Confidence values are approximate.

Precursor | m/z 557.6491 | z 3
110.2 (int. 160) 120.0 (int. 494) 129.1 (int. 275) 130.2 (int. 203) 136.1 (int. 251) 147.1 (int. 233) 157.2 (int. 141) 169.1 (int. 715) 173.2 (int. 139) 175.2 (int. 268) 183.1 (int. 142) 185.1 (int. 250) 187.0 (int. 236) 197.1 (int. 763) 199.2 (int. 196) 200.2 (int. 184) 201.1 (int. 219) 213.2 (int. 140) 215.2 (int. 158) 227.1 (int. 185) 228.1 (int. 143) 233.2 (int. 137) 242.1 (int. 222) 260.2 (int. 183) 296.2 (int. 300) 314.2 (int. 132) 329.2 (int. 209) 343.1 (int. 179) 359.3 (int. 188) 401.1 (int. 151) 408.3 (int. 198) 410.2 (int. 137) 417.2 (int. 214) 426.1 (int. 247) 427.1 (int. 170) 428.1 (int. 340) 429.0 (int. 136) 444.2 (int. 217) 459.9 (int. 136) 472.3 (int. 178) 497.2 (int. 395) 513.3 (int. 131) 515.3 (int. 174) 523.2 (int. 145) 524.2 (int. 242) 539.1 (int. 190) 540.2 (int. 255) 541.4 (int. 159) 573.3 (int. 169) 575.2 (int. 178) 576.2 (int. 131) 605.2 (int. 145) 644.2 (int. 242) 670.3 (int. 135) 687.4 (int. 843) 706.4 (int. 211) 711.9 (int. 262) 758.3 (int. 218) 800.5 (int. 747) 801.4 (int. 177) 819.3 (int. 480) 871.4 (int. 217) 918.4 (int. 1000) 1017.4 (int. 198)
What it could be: {"(+42.01)-AQTTAENIINTLVIK": "85%"}
Modifications: acetylation on the N-terminus
Elemental formula: C73H127N19O25
Annotation:
m/z 687.4: y6
m/z 800.5: y7
m/z 497.2: b5-H2O
m/z 129.1: y1-H2O
m/z 426.1: b4-H2O
m/z 644.2: b6
m/z 147.1: y1
m/z 242.1: b2
m/z 758.3: b7
m/z 444.2: b4
m/z 871.4: b8
m/z 706.4: b13²⁺ or y13-H2O²⁺
m/z 359.3: y3
m/z 260.2: y2
m/z 343.1: b3
m/z 472.3: y4
m/z 801.4: y7 isotope
m/z 515.3: b5
m/z 573.3: y5
m/z 670.3: y6-NH3

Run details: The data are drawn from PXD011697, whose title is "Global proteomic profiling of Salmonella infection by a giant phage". Sample source (organism): Salmonella phage SPN3US. Experimental condition: material: cells; medium: M9CA medium with glucose. Proteins were proteolysed with trypsin. Recorded on Orbitrap Fusion Lumos. Expect fragment mass errors of up to 0.5 m/z.